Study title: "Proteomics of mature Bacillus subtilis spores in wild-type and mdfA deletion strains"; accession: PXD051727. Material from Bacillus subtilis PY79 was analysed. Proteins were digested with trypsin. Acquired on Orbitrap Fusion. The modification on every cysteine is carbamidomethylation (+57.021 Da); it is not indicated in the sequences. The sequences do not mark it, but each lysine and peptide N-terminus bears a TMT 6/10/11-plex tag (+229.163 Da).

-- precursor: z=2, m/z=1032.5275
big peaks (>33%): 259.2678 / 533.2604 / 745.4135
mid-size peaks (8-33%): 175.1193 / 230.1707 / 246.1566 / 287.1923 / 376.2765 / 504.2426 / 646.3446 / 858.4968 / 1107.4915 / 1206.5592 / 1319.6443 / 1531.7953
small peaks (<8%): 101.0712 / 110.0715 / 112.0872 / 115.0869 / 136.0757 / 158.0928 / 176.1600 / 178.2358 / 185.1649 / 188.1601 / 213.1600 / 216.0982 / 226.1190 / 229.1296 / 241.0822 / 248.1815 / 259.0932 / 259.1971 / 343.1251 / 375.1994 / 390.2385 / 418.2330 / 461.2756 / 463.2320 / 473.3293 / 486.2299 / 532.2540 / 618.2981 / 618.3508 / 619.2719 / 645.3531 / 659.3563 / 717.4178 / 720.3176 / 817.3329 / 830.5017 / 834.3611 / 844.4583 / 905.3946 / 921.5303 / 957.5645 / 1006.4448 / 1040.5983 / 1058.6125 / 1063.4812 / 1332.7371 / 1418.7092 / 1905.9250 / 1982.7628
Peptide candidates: {"GMDIVIVTTANTDEEAR": "almost certain, 99%"}
Theoretical neutral mass: 2063.0408 Da | Intensity explained: 69% | Backbone bonds with an ion: 16 of 16 | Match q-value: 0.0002 | Residues whose order the peaks leave open: none
Identified fragments: 175.1193 (y1), 246.1566 (y2), 375.1994 (y3), 504.2426 (y4), 619.2719 (y5), 720.3176 (y6), 834.3611 (y7), 905.3946 (y8), 1006.4448 (y9), 1107.4915 (y10), 1206.5592 (y11), 1319.6443 (y12), 1418.7092 (y13), 1531.7953 (y14), 287.1923 (b1), 418.2330 (b2), 533.2604 (b3), 646.3446 (b4), 745.4135 (b5), 858.4968 (b6), 957.5645 (b7), 1058.6125 (b8), 158.0928 (y1-NH3), 229.1296 (y2-NH3), 486.2299 (y4-H2O), 817.3329 (y7-NH3), 1040.5983 (b8-H2O), 259.1971 (a1), 390.2385 (a2), 618.3508 (a4), 717.4178 (a5), 830.5017 (a6), 185.1649 (internal IV-CO), 213.1600 (internal IV), 216.0982 (internal NT), 241.0822 (internal EE-H2O), 259.0932 (internal EE), 112.0872 (imm R-NH3), 230.1707 (intact tag)